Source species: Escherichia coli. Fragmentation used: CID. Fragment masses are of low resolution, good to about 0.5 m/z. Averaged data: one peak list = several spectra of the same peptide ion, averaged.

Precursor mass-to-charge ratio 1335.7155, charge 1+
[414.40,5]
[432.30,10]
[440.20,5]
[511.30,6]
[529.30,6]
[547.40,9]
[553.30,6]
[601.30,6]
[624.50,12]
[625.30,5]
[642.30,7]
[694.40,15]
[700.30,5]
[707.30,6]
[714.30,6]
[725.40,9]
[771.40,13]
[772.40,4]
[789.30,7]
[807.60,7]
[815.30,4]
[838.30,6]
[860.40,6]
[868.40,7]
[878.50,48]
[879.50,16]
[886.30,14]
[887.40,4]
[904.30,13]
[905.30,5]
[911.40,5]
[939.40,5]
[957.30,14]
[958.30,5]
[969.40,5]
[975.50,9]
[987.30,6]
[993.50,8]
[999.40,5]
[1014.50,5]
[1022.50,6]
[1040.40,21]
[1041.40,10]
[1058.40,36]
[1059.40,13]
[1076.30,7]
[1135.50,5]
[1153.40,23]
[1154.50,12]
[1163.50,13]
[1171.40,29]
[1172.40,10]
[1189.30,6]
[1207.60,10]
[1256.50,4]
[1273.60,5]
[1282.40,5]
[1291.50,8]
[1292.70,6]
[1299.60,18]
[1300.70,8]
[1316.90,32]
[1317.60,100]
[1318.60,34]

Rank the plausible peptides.
ATGLDALFDATIK (almost certain, 99%)

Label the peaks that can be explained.
432.30 y4, 547.40 y5, 694.40 y6, 878.50 y8, 993.50 y9, 1163.50 y11, 904.30 b9, 511.30 b6-18, 771.40 b8-18, 886.30 b9-18, 1058.40 b11-18, 975.50 b10 or y9-18, 1317.60 parent-18, 772.40 b8-18 iso1, 879.50 y8 iso1, 887.40 b9-18 iso1, 905.30 b9 iso1, 1059.40 b11-18 iso1

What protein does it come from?
Phosphopentomutase (deoB, P0A6K6), residues 275 to 287.